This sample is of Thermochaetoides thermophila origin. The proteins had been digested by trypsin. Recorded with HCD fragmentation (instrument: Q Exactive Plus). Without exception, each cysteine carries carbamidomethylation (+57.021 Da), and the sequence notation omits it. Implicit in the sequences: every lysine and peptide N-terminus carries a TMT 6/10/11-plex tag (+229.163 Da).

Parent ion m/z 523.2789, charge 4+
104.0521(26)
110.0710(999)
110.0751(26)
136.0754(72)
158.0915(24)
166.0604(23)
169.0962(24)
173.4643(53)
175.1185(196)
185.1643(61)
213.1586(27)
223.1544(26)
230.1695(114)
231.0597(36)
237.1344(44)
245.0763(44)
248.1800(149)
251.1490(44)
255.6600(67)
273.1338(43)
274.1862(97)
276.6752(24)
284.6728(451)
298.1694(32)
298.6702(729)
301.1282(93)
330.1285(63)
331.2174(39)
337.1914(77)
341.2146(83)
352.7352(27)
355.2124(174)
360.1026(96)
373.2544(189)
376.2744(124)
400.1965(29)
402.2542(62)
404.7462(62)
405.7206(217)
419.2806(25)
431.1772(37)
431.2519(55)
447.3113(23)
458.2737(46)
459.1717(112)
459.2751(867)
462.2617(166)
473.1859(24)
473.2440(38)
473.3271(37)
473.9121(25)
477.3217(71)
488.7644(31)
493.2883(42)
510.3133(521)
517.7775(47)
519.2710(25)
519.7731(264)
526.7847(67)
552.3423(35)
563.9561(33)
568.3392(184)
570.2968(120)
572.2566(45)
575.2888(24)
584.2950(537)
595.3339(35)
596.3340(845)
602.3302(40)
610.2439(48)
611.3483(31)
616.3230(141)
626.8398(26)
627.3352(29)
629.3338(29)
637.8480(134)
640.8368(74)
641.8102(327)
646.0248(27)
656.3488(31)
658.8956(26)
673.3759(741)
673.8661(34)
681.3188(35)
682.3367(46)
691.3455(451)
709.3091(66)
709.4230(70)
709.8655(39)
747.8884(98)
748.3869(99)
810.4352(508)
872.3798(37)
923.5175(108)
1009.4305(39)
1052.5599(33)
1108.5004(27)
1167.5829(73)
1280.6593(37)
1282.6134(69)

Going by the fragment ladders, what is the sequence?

Precursor m/z 523.2789, charge 4+, neutral mass 2089.086 Da.

y ladder, read from the C-terminal end, beginning with water plus a proton (19.018):
y1 175.1185: +156.1007 = R
y2 274.1862: +99.0677 = V
y3 373.2544: +99.0682 = V
y4 510.3133: +137.0589 = H
y5 673.3759: +163.0626 = Y
y6 810.4352: +137.0593 = H
y8 1052.5599: +242.1247 = a gap that could be E + L/I
y10 1282.6134: +230.0535 = possibly D + D
From the final y ion to the whole peptide (MH+): 807.48 = an open gap

b ladder (N-terminus first), start = proton (1.007):
b1 331.2174: +330.2101 = T with the terminal +229.16
b2 402.2542: +71.0368 = A
b3 459.2751: +57.0209 = G
b4 596.3340: +137.0589 = H
b5 709.4230: +113.0890 = L/I
b7 923.5175: +214.0945 = a gap that could be D + V
b9 1167.5829: +244.0654 = a gap that could be D + E
b10 1280.6593: +113.0764 = L/I

The complement of y 1282.6134 lies 99.06 from b 709.4230: V
The complement of y 1282.6134 lies 115.03 from b 923.5175: D
The complement of y 1052.5599 lies 115.02 from b 923.5175: D
The complement of y 1052.5599 lies 129.04 from b 1167.5829: E

So the match is TAGHIVDDEIHYHVVR, and its mass works out to 2089.091 Da. The mass differences alone cannot distinguish L from I.

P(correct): 99%
Fragment annotation:
  110.07 immonium H
  136.08 immonium Y
  158.09 y1-NH3+
  175.12 y1+
  185.16 int. IV-CO
  213.16 int. IV
  223.15 int. HI-CO
  230.17 intact tag
  231.06 int. DD
  237.13 int. HV
  245.08 int. DE
  251.15 int. HI
  255.66 y4++
  273.13 int. HY-CO
  274.19 y2+
  298.67 b4++
  301.13 int. HY
  330.13 int. VDD
  331.22 b1+
  337.19 y5++
  355.21 b5++
  360.10 int. DDE
  373.25 y3+
  400.20 int. YHV
  402.25 b2+
  404.75 b6++
  405.72 y6++
  459.17 int. VDDE
  459.28 b3+
  462.26 b7++
  473.19 int. DDEI
  473.24 b11+++
  493.29 y4-NH3+
  510.31 y4+
  517.78 y8-H2O++
  519.77 b8++
  526.78 y8++
  568.34 a4+
  575.29 b9-H2O++
  584.30 b9++
  596.33 b4+
  640.84 b10++
  641.81 y10++
  656.35 y5-NH3+
  673.38 y5+
  682.34 y11-H2O++
  691.35 y11++
  709.42 b5+
  747.89 y12++
  748.39 y12++ iso1
  810.44 y6+
  923.52 b7+
  1052.56 y8+
  1167.58 b9+
  1280.66 b10+
  1282.61 y10+